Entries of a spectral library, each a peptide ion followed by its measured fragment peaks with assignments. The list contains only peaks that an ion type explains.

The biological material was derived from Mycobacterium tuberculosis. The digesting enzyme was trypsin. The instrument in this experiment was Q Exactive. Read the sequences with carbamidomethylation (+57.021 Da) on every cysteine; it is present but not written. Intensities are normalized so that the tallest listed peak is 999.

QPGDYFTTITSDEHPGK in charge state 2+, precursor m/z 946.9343
Mz:110.072 i:400 ann:imm(H)
Mz:129.102 i:268 ann:y1-H2O
Mz:136.075 i:326 ann:imm(Y)
Mz:147.113 i:172 ann:y1
Mz:204.133 i:150 ann:y2
Mz:208.107 i:172 ann:b2-H2O
Mz:209.093 i:307 ann:b2-NH3
Mz:301.188 i:772 ann:y3
Mz:381.141 i:999 ann:b4-NH3
Mz:438.247 i:253 ann:y4
Mz:544.208 i:353 ann:b5-NH3
Mz:682.306 i:144 ann:y6
Mz:792.334 i:160 ann:b7-NH3
Mz:870.409 i:258 ann:y8
Mz:1185.567 i:395 ann:y11
Mz:1332.648 i:205 ann:y12
Assignment confidence: 99%

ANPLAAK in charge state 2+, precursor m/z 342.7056
Mz:169.060 i:775 ann:b2-NH3
Mz:186.087 i:537 ann:b2
Mz:218.151 i:462 ann:y2
Mz:282.183 i:590 ann:int(PLA)
Mz:289.186 i:942 ann:y3
Mz:402.272 i:446 ann:y4
Mz:499.324 i:999 ann:y5
Assignment confidence: 99%

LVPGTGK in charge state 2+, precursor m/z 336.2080
Mz:129.103 i:190 ann:y1-H2O
Mz:147.113 i:103 ann:y1
Mz:155.082 i:162 ann:int(PG)
Mz:159.076 i:94 ann:int(GT)
Mz:185.164 i:999 ann:a2
Mz:204.133 i:193 ann:y2
Mz:213.157 i:129 ann:b2
Mz:256.129 i:82 ann:int(PGT)
Mz:305.184 i:140 ann:y3
Mz:313.149 i:147 ann:int(PGTG)
Mz:344.195 i:125 ann:y4-H2O
Mz:362.203 i:256 ann:y4
Mz:441.248 i:114 ann:y5-H2O
Mz:459.254 i:797 ann:y5
Assignment confidence: 99%